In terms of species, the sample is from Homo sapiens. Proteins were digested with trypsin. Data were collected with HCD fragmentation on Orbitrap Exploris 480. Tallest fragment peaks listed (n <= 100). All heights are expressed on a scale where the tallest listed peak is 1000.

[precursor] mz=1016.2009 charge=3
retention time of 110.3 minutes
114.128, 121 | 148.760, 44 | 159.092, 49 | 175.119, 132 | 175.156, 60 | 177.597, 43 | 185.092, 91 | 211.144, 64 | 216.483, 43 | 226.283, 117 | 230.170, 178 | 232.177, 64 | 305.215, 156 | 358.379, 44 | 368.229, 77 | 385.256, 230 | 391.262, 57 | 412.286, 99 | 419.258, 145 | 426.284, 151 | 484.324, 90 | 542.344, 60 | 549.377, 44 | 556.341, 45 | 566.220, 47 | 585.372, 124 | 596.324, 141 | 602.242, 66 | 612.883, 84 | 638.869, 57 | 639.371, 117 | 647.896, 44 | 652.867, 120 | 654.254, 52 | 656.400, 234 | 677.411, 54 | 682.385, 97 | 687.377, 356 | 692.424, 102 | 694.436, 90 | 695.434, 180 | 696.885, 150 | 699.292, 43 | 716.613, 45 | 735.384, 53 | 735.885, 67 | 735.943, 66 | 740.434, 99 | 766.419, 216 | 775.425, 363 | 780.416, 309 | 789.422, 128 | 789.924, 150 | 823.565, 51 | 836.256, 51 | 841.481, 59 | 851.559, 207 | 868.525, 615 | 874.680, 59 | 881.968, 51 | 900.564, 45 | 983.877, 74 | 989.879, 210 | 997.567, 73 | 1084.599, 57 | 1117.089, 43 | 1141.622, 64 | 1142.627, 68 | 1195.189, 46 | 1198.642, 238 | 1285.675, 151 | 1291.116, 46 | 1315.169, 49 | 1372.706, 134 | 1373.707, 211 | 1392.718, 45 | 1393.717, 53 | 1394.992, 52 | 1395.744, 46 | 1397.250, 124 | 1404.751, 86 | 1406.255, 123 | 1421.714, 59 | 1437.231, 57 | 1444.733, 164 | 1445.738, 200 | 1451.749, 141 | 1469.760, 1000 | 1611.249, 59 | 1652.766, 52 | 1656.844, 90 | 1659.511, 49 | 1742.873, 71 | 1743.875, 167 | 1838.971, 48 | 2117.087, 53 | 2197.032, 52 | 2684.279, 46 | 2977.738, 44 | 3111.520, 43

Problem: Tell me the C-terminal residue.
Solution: The residue is arginine (R).

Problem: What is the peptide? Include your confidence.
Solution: (+304.21)-NK(+304.21)PY(+79.97)ISWPSSGGSEPSVTVPLR
Certainty: probable, 90%
Runners-up: (+304.21)-NK(+304.21)PYIS(+79.97)WPSSGGSEPSVTVPLR, unlikely, 10%
Positional isomers that this scan does not fully resolve.

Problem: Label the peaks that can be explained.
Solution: {"159.092": "imm(W)", "175.119": "y(1)", "185.092": "int(PS)", "211.144": "int(PL)", "305.215": "cleaved tag", "368.229": "y(3)-17", "385.256": "y(3)", "391.262": "a(1)", "419.258": "b(1)", "426.284": "b(2)(2+)", "484.324": "y(4)", "585.372": "y(5)", "596.324": "b(4)(2+)", "652.867": "b(5)(2+)", "687.377": "b(6)-18(2+)", "735.384": "y(15)(2+)", "735.885": "y(15)(2+) M+1", "780.416": "b(7)-18(2+)", "789.422": "b(7)(2+)", "789.924": "b(7)(2+) M+1", "823.565": "a(2)", "851.559": "b(2)", "868.525": "y(8)", "997.567": "y(9)", "1084.599": "y(10)", "1141.622": "y(11)", "1142.627": "y(11) M+1", "1198.642": "y(12)", "1285.675": "y(13)", "1372.706": "y(14)", "1373.707": "y(14) M+1", "1451.749": "y(15)-18", "1469.760": "y(15)", "1742.873": "y(17)"}

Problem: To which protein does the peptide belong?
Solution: Serine/threonine-protein kinase MRCK beta (CDC42BPB, Q9Y5S2), residues 1635 to 1656.

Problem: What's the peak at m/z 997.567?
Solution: Assignment for m/z 997.567: y(9), i.e. the last 9 residues (EPSVTVPLR), charge 1+.

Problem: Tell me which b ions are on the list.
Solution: b1, b2, b4, b5 and b7.